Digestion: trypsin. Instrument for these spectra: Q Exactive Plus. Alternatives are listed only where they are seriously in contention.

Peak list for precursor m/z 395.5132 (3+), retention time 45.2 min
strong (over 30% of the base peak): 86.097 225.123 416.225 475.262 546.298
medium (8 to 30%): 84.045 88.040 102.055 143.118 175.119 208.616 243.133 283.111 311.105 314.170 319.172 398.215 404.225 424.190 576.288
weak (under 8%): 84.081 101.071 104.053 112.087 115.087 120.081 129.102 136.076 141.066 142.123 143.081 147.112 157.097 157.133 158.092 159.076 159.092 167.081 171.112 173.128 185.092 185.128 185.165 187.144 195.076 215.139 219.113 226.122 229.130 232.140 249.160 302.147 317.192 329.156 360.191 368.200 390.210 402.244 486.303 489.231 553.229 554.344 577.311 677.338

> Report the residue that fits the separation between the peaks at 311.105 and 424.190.
Delta = 113.085; match: leucine or isoleucine (L/I) (residue mass 113.084).

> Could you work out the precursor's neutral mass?
1183.518 Da, calculated as (m/z − 1.00728) × 3.

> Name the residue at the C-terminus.
R = arginine.

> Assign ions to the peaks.
Imm-E-H2O	84.05
Imm-L/I	86.10
Imm-D	88.04
Imm-E	102.06
Imm-M	104.05
Imm-R-NH3	112.09
Imm-Y	136.08
int PS-CO	157.10
y1-NH3	158.09
int PS-H2O	167.08
y1	175.12
int PS	185.09
y4²⁺	208.62
int LE-CO	215.14
int LE-H2O	225.12
y2	232.14
int LE	243.13
a2	283.11
y3-NH3	302.15
b2	311.11
y3	319.17
b3-CH4SO	360.19
y4-H2O	398.22
y4	416.23
b3	424.19
b4-CH4SO	489.23
b4	553.23

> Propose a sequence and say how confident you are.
{"M(ox)YLETDPSGR": 0.99}

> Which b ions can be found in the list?
b2, b3 and b4.

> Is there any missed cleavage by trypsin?
No, none.

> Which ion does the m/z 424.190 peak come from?
That's b3 at m/z 424.190, in other words the first 3 residues (MYL), charge 1+.